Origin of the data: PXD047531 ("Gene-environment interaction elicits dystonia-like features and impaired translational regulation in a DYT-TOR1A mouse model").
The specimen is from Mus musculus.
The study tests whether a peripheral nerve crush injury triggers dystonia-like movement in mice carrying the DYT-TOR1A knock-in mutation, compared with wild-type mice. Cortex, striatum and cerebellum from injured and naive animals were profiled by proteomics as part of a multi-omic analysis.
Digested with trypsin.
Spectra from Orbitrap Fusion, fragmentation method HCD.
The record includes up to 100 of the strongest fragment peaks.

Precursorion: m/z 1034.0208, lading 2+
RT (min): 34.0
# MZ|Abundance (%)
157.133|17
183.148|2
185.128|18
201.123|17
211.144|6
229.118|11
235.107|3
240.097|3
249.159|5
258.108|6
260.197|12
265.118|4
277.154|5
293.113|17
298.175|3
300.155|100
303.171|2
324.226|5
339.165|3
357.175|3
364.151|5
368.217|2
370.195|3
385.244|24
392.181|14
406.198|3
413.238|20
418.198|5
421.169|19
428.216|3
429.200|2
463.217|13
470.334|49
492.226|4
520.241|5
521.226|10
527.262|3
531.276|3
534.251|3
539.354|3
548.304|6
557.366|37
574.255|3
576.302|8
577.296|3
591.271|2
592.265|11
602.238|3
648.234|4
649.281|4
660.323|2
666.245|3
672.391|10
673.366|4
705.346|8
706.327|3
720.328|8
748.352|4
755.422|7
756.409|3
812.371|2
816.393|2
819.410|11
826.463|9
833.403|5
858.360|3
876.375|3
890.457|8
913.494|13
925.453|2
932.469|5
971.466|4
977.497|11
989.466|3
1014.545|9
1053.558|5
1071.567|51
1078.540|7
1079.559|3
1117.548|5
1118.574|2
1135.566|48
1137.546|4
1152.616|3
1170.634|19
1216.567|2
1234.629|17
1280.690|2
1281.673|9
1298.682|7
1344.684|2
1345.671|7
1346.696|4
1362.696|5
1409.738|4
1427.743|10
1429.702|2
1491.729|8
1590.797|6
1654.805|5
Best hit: AIDIYEQVGTSAM[Oxidation]DSPLLK
P(correct): 0.99
Modifications: oxidation on M13 | Calculated mass: 2066.0242 Da | Mass error: +1.4 ppm | Explained intensity: 78% | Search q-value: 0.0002 | Protein match: Alpha-soluble NSF attachment protein (Napa, Q9DB05) | Residues: 181-199
Labelled peaks: {"b3": 300.155, "y11-CH4SO": 1071.567, "y4": 470.334, "y11": 1135.566, "y5": 557.366, "a4": 385.244, "b4": 413.238, "y12-CH4SO": 1170.634, "int YEQ": 421.169, "b2": 185.128, "int ID-CO": 201.123, "y12": 1234.629, "a2": 157.133, "int YE": 293.113, "int DIY": 392.181, "y9-CH4SO": 913.494, "y2": 260.197, "int ID": 229.118, "y9": 977.497, "y14-CH4SO": 1427.743, "y6": 672.391, "int DIYE": 521.226, "y10-CH4SO": 1014.545, "y8-CH4SO": 826.463, "y8": 890.457, "b6": 705.346, "y14": 1491.729, "b5": 576.302, "y13-NH3": 1345.671, "y10": 1078.540, "y15-CH4SO": 1590.797, "a5": 548.304, "int PL": 211.144, "int EQ": 258.108, "y15": 1654.805, "y13": 1362.696, "y11-H2O": 1117.548, "int YEQV": 520.241, "int PLL": 324.226, "int IY": 277.154, "b7": 833.403, "int IY-CO": 249.159, "b8": 932.469, "int YE-CO": 265.118, "int EQ-H2O": 240.097, "int SPL": 298.175, "int IYE": 406.198, "y5-H2O": 539.354, "int EQV": 357.175, "int EQV-H2O": 339.165, "int PL-CO": 183.148, "y13-H2O": 1344.684}